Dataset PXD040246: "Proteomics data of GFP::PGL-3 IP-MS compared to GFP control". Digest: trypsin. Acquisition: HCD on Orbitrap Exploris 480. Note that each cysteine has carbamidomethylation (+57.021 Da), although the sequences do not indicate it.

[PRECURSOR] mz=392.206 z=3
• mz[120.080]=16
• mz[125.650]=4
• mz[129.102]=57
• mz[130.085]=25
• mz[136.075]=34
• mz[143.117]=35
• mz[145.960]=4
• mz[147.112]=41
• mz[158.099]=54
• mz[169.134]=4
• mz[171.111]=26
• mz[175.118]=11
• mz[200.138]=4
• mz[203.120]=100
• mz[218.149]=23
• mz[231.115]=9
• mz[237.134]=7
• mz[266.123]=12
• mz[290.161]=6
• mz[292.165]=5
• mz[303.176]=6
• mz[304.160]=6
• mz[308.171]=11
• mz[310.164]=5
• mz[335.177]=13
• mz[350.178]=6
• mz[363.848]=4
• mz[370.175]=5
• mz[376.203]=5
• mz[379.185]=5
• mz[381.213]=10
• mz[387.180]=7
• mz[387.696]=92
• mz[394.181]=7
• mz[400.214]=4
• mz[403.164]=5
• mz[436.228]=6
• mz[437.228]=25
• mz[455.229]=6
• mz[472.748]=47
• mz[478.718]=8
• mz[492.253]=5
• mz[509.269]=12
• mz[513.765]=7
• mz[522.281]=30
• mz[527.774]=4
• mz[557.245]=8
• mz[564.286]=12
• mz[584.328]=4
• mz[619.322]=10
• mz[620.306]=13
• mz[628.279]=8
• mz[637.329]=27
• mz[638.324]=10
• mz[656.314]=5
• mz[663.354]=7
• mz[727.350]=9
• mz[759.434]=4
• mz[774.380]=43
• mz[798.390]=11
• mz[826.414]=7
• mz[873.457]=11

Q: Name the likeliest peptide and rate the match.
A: MVAVHQQYAK (0.99)

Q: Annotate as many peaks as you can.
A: y1 = 147.11, y2 = 218.15, y3 = 381.21, y4 = 509.27, y5 = 637.33, y6 = 774.38, y6++ = 387.70, y7 = 873.46, y7++ = 437.23, y8++ = 472.75, y9++ = 522.28, b2 = 231.12, y1-H2O = 129.10, y1-NH3 = 130.09, y2-H2O = 200.14, y5-NH3 = 620.31, y6-NH3++ = 379.19, y9-NH3++ = 513.77, a2 = 203.12, VA-CO internal = 143.12, VA internal = 171.11, VH internal = 237.13, HQ internal = 266.12, AVH internal = 308.17, HQQ internal = 394.18, AVHQ internal = 436.23, HQQY internal = 557.25, imm Y = 136.08

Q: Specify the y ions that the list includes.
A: y1, y2, y3, y4, y5, y6, y7, y8 and y9.

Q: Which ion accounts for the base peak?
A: Assignment for m/z 203.120: a2, i.e. the first 2 residues (MV), charge 1+, minus CO.